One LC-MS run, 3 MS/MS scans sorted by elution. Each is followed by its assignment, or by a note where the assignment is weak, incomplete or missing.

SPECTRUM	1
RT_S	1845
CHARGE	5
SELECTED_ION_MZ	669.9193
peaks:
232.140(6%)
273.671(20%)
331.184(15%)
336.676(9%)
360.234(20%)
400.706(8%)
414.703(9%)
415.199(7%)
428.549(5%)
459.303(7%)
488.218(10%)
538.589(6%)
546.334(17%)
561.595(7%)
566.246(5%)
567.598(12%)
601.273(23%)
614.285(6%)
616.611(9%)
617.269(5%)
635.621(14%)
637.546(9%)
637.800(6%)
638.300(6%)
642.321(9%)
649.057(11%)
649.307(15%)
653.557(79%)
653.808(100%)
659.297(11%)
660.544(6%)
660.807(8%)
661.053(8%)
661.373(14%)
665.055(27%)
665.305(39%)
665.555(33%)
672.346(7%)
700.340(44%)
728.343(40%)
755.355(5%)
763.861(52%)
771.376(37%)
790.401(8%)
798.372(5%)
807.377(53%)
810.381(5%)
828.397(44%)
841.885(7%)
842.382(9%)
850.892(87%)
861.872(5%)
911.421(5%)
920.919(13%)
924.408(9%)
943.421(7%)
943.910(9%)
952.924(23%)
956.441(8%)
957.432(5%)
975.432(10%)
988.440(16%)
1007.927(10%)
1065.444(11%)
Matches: not identified
Neutral mass: 3344.560 Da

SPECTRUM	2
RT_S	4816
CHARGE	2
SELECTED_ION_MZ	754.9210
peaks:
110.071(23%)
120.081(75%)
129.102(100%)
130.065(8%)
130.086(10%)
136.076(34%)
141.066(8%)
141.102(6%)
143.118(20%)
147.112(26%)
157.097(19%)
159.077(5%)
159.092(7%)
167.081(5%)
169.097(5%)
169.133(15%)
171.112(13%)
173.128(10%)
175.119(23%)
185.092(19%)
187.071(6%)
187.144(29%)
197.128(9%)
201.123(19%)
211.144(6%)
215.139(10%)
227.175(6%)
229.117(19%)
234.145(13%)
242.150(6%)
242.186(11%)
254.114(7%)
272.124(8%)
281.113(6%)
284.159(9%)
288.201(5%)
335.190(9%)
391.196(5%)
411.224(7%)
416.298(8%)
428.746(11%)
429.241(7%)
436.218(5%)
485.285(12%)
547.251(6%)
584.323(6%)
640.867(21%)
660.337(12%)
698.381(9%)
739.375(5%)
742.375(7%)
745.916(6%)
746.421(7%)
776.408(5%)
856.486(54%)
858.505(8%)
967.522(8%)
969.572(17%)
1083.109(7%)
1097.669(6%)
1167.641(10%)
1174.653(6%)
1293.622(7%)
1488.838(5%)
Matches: unassigned
Neutral mass: 1507.827 Da

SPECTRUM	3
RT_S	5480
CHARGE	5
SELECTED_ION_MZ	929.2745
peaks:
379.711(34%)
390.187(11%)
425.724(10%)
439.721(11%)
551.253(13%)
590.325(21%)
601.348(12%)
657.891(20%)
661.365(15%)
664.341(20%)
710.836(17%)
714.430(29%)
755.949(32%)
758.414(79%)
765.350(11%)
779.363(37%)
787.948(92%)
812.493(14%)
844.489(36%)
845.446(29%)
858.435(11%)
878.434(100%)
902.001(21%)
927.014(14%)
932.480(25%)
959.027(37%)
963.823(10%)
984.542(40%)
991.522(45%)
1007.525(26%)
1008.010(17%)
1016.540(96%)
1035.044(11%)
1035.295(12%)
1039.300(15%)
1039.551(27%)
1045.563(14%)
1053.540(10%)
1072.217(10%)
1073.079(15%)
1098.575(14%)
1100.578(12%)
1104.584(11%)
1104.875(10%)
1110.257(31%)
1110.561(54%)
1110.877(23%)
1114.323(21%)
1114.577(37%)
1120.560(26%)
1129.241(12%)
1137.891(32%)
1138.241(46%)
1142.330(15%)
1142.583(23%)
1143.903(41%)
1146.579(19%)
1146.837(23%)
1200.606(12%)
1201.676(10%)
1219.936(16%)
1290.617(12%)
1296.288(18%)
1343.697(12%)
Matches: unassigned
Neutral mass: 4641.336 Da

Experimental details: Sample from Homo sapiens. The digesting enzyme was trypsin. The spectra come from Q Exactive HF-X, and fragmentation was by HCD.